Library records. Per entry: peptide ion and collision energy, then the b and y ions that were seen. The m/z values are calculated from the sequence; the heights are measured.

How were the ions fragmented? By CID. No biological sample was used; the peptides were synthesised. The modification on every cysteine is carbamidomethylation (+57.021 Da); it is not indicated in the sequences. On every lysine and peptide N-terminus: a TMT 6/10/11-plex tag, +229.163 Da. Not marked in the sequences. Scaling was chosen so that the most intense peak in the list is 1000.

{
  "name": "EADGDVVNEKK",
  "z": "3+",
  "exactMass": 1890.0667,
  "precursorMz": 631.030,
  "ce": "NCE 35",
  "mz": [188.642, 359.213, 367.270, 376.276, 430.250, 431.792, 488.813, 538.347, 545.277, 587.882, 602.298, 645.395, 673.906, 717.325, 731.419, 733.534, 758.406, 766.938, 816.394, 862.576, 915.462, 976.619, 1029.505, 1075.688, 1158.548, 1174.756],
  "ab": [15, 209, 149, 373, 104, 119, 299, 179, 642, 1000, 388, 433, 821, 492, 179, 104, 284, 403, 164, 60, 119, 60, 60, 15, 75, 15],
  "annotation": ["y1++", "b1", "y2++", "y1", "b2", "y3++", "y4++", "y5++", "b3", "y6++", "b4", "y7++", "y8++", "b5", "y9++", "y2", "b10++", "y10++", "b6", "y3", "b7", "y4", "b8", "y5", "b9", "y6"]
}

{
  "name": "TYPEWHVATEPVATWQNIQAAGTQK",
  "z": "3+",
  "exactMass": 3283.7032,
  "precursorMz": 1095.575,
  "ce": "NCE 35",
  "mz": [376.276, 466.772, 494.281, 504.334, 522.261, 571.795, 591.334, 605.382, 607.314, 644.365, 657.838, 662.403, 720.377, 722.359, 733.441, 737.404, 770.885, 787.928, 804.478, 820.420, 823.447, 855.938, 906.456, 921.507, 932.536, 986.029, 999.502, 1036.552, 1043.515, 1045.620, 1063.531, 1072.071, 1120.552, 1121.605, 1142.583, 1159.663, 1177.094, 1190.135, 1213.620, 1241.124, 1276.642, 1283.174, 1287.722, 1312.161, 1314.668, 1340.672, 1391.195, 1396.222, 1443.711, 1455.225, 1473.801, 1477.754, 1574.849, 1639.832, 1645.886, 1710.869, 1842.007, 1997.996],
  "ab": [70, 20, 20, 30, 100, 70, 10, 40, 110, 20, 10, 220, 110, 100, 160, 20, 30, 30, 250, 90, 20, 70, 150, 90, 260, 30, 80, 30, 80, 120, 1000, 80, 160, 20, 120, 130, 330, 30, 60, 220, 180, 60, 110, 210, 20, 40, 30, 30, 170, 40, 70, 10, 60, 30, 50, 30, 50, 10],
  "annotation": ["y1", "y7++", "b2", "y2", "b6++", "b7++", "b3", "y3", "b8++", "y10++", "b9++", "y4", "b4", "b10++", "y5", "y11++", "b11++", "y12++", "y6", "b12++", "y13++", "b13++", "b5", "y15++", "y7", "y16++", "b15++", "y17++", "b6", "y8", "b16++", "y18++", "b17++", "y19++", "b7", "y9", "b18++", "y20++", "b8", "b19++", "b20++", "y21++", "y10", "b21++", "b9", "b22++", "b23++", "y23++", "b10", "b24++", "y11", "y24++", "y12", "b12", "y13", "b13", "y15", "b15"]
}

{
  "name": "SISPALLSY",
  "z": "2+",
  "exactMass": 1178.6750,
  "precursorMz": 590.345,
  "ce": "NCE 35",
  "mz": [182.081, 269.113, 382.197, 495.281, 517.318, 663.371, 685.408, 798.492, 911.576, 998.608],
  "ab": [65, 516, 161, 32, 97, 65, 97, 516, 1000, 32],
  "annotation": ["y1", "y2", "y3", "y4", "b3", "y6", "b5", "b6", "b7", "b8"]
}